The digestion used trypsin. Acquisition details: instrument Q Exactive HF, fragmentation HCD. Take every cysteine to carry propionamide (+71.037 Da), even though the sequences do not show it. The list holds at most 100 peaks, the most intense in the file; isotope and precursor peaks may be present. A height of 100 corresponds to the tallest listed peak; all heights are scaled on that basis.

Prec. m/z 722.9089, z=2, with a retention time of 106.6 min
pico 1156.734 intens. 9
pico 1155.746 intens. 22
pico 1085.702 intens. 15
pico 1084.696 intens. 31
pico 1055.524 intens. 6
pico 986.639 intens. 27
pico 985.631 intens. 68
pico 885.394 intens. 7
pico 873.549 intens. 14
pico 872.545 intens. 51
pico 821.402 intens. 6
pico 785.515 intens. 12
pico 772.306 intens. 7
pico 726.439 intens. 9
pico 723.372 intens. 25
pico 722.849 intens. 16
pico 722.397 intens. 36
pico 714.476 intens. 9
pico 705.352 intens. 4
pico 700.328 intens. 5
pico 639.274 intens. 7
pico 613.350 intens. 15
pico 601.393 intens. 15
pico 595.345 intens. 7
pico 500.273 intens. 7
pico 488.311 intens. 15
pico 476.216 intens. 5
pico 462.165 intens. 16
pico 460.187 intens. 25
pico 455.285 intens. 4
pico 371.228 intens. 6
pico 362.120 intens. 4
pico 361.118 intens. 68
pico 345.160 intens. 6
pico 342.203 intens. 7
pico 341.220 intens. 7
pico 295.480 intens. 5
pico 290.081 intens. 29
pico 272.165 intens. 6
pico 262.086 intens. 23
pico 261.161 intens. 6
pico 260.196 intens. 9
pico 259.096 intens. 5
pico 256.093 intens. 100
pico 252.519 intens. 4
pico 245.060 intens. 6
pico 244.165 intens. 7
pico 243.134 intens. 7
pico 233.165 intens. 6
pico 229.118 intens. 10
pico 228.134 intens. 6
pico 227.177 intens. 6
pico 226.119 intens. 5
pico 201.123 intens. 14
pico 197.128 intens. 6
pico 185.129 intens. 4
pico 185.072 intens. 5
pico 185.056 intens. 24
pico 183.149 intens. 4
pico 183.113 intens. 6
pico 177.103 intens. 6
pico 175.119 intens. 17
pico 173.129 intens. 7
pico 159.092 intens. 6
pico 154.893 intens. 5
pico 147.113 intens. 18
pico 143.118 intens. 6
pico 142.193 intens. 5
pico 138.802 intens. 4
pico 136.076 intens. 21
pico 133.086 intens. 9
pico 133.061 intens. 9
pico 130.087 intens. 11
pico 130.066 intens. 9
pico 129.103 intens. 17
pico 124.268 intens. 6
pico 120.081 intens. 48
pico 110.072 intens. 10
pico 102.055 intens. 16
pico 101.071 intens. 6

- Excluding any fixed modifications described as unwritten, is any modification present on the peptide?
  None.

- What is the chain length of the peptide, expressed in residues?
  Number of residues: 13.

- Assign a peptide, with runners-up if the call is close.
  DCAVLSAIIDLIK
Reliability: 0.99

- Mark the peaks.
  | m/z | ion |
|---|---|
| 129.103 | y1-H2O |
| 130.087 | y1-NH3 |
| 147.113 | y1 |
| 173.129 | internal-LS-CO |
| 183.113 | internal-LS-H2O |
| 185.129 | internal-AI |
| 201.123 | internal-LS |
| 227.177 | internal-II |
| 229.118 | internal-ID |
| 260.196 | y2 |
| 262.086 | a2 |
| 290.081 | b2 |
| 342.203 | internal-IID |
| 345.160 | internal-CAV |
| 361.118 | b3 |
| 362.120 | b3 isotope |
| 371.228 | internal-AVLS |
| 455.285 | internal-IIDL |
| 460.187 | b4 |
| 488.311 | y4 |
| 601.393 | y5 |
| 714.476 | y6 |
| 785.515 | y7 |
| 872.545 | y8 |
| 873.549 | y8 isotope |
| 985.631 | y9 |
| 986.639 | y9 isotope |
| 1084.696 | y10 |
| 1085.702 | y10 isotope |
| 1155.746 | y11 |

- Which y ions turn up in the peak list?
  y1, y2, y4, y5, y6, y7, y8, y9, y10 and y11.

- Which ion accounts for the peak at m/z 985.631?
  m/z 985.631, ion y9, the last 9 residues (LSAIIDLIK), charge 1+.

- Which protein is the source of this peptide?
  ATP-dependent DNA/RNA helicase DHX36 (DHX36, Q9H2U1), residues 976 to 988.

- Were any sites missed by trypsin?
  No site was missed.